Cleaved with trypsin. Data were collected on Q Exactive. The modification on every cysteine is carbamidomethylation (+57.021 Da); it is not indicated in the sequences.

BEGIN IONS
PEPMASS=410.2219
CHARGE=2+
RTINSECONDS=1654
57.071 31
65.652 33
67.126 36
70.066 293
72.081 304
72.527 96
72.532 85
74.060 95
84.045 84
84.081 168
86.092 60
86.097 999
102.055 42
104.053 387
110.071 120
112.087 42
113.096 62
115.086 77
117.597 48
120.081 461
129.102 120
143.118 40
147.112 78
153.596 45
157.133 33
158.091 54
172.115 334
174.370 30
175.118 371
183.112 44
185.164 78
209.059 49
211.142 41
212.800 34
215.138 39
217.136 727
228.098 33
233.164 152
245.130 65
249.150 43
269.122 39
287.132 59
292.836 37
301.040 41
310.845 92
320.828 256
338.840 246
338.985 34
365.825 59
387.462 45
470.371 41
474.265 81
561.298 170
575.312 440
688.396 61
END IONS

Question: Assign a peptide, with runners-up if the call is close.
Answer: MITGLER, probability 0.98

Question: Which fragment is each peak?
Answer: 74.060 immonium T, 84.045 immonium E-H2O, 86.097 immonium L/I, 102.055 immonium E, 104.053 immonium M, 112.087 immonium R-NH3, 158.091 y1-NH3, 175.118 y1, 215.138 int. IT, 217.136 a2, 245.130 b2, 287.132 y2-NH3, 474.265 y4, 575.312 y5, 688.396 y6

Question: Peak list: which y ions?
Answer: y1, y4, y5 and y6.

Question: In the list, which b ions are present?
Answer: b2.

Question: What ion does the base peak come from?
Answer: The signal at m/z 86.097 corresponds to immonium L/I, namely the immonium ion of leucine or isoleucine.

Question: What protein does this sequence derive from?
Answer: histidine kinase (NITMOv2_0515, A0A0K2G7L0), residues 129 to 135; number of other genes with the same peptide: 1.